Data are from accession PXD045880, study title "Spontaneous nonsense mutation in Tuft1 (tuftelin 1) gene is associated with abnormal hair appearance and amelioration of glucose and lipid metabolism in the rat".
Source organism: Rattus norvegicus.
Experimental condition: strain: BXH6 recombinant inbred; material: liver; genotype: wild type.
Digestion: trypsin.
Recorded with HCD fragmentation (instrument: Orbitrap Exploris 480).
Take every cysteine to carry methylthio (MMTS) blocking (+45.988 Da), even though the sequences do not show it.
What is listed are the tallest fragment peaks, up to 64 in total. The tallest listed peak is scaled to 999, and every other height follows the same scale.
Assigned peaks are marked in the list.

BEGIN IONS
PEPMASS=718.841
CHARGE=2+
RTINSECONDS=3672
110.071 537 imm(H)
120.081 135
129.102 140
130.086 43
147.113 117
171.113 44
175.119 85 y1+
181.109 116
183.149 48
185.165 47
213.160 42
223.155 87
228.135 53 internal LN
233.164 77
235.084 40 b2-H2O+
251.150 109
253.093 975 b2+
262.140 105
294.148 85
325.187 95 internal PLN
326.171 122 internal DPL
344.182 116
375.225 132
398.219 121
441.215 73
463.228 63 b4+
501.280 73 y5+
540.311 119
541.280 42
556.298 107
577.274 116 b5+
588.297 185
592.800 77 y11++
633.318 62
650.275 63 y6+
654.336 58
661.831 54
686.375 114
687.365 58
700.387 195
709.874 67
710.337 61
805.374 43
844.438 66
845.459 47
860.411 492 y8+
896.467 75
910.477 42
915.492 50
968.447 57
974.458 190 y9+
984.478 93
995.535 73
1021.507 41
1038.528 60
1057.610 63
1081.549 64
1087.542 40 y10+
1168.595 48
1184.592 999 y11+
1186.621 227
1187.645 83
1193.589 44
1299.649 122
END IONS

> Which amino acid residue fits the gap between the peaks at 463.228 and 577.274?
The observed gap, 114.046, agrees with the residue mass of asparagine (N), 114.043.

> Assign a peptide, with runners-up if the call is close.
* HDPLNPLCPGATR	0.99

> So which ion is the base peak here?
The identity of the m/z 1184.592 peak is y11+: the last 11 residues (PLNPLCPGATR), charge 1+.

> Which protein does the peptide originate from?
Galactose-1-phosphate uridylyltransferase (Galt, P43424), residues 68 to 80.

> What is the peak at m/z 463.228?
m/z 463.228: b4+, the first 4 residues (HDPL), charge 1+.